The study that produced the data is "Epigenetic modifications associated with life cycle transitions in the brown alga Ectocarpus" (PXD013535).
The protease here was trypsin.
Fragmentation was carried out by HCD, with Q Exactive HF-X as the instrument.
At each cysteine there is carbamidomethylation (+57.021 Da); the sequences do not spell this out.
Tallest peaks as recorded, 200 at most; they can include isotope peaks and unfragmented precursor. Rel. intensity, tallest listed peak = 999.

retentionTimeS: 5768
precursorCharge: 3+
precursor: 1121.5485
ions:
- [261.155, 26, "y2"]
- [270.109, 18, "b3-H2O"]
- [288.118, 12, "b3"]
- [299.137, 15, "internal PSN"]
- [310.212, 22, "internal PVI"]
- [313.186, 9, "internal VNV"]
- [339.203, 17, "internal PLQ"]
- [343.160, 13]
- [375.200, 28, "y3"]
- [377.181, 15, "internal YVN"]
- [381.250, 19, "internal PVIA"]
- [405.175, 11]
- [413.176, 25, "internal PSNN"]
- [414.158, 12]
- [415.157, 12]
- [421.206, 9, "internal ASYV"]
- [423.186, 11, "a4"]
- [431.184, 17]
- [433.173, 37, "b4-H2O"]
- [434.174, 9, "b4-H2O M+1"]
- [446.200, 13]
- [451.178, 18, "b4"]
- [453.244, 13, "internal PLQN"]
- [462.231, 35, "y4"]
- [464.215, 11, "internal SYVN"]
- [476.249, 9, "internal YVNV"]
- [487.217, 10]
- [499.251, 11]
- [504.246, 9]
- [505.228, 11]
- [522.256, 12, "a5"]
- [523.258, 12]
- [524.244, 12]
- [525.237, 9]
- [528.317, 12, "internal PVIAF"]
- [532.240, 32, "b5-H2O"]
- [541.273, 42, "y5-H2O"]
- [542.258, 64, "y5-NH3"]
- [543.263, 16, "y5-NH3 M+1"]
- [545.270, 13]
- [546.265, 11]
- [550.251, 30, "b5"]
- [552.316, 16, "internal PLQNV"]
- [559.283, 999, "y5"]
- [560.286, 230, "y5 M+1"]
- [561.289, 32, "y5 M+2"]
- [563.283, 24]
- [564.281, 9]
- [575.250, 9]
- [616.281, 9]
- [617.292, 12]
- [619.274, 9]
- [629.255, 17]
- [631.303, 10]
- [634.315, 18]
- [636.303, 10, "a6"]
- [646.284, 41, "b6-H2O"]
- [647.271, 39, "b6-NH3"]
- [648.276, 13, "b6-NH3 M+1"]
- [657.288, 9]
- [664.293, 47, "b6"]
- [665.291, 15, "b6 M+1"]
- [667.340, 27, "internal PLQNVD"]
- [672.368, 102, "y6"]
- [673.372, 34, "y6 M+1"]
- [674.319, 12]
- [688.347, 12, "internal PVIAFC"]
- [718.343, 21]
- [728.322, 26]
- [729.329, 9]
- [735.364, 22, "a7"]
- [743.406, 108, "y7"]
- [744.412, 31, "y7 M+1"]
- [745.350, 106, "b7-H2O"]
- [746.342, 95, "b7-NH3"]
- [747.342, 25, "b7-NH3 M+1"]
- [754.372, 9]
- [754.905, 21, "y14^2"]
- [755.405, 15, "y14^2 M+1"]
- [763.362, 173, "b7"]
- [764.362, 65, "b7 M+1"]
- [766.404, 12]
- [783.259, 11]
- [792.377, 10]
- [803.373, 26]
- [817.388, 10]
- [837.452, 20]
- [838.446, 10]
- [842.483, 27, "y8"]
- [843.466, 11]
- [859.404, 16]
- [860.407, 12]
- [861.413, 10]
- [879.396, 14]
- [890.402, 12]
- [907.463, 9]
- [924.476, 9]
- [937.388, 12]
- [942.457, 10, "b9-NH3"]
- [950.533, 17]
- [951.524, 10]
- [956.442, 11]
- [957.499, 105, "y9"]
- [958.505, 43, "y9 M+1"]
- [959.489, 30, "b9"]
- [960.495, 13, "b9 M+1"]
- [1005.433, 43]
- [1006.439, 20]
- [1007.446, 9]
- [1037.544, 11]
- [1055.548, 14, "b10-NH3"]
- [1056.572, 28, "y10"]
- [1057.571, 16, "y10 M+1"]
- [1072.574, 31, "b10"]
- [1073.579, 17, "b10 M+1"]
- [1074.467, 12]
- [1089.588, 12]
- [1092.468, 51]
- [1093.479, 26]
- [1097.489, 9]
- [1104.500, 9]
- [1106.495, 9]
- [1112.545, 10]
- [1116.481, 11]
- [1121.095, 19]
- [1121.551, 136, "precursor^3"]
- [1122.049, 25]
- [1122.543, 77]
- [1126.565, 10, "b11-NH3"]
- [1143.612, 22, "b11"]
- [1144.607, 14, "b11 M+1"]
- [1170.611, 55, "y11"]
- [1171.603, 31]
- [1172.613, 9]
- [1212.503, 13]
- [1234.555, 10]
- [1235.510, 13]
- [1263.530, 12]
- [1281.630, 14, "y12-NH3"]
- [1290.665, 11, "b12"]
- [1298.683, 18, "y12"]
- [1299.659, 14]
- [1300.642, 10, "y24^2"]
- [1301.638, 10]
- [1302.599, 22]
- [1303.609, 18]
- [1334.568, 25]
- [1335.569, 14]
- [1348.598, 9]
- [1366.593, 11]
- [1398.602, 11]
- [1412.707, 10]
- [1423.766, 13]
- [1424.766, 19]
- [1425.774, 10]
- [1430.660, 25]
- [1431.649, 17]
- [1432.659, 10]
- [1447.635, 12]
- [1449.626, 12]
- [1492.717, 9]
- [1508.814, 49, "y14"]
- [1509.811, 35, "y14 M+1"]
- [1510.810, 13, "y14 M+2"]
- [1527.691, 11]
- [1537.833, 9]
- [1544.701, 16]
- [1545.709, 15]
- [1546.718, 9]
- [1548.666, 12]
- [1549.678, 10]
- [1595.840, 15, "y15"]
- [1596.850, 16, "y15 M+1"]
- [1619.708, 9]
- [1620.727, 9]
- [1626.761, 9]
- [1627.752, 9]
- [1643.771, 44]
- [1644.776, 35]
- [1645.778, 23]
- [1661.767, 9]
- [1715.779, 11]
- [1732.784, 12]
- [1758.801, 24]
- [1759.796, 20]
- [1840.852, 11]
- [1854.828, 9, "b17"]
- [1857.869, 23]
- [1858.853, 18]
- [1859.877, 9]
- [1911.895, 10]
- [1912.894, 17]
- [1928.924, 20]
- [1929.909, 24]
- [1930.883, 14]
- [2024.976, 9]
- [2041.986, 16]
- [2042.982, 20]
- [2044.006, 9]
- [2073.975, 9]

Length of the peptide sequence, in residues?
Peptide length = 31 residues.

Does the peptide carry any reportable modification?
No modifications to list.

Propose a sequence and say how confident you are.
EASYVNVPVIAFCDSDSPLQNVDVAIPSNNK [99%]
Probable second peptide in the scan: NVEGSFPGDFTLGGNPFGSSWDAM(ox)SEETQASK (3+, m/z 1122.49): b3 343.160; b5 487.217; y7 792.377; y11 1212.503